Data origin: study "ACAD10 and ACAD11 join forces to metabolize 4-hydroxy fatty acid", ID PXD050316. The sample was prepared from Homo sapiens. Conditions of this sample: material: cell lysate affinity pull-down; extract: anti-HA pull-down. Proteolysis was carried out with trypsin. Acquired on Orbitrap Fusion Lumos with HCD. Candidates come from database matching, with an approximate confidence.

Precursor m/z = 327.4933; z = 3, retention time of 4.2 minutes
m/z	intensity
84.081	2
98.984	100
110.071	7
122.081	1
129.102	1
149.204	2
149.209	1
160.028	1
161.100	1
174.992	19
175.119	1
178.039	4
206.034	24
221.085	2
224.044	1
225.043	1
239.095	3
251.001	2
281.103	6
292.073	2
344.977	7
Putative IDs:
* HTTHNQSR | doubtful
What each peak is:
| m/z | ion |
|---|---|
| 110.071 | immonium H |
| 175.119 | y1 |